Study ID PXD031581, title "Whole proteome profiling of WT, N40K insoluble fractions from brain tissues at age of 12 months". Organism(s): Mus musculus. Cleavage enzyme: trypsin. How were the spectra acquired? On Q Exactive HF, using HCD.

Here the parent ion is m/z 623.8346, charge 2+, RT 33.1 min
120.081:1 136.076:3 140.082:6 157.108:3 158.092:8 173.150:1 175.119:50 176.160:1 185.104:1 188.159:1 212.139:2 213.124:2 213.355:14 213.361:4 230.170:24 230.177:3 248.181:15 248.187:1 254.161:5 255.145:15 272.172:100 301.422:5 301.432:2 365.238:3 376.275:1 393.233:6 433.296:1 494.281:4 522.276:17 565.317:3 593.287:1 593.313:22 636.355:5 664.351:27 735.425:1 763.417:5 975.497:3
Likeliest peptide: (+229.16)-YEAAVPDPR (prob. 99%)
Elemental formula: C53[13C]4H88N13[15N]O17; Calculated monoisotopic mass: 1245.6556 Da; Precursor mass error: -0.8 ppm; Explained intensity: 83%; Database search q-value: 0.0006; Protein match: Beta-1,4-glucuronyltransferase 1 (B4gat1, Q8BWP8); Taxon: Mus musculus; Measured neutral mass: 1245.655 Da; Residues whose order the peaks leave open: P6-D7
Ions assigned:
136.076	immonium Y
157.108	y1-H2O
158.092	y1-NH3
175.119	y1
230.170	cleaved tag
254.161	y2-H2O
255.145	y2-NH3
272.172	y2
365.238	a1
393.233	b1
494.281	a2
522.276	b2
565.317	a3
593.313	b3
636.355	a4
664.351	b4
735.425	a5
763.417	b5
975.497	b7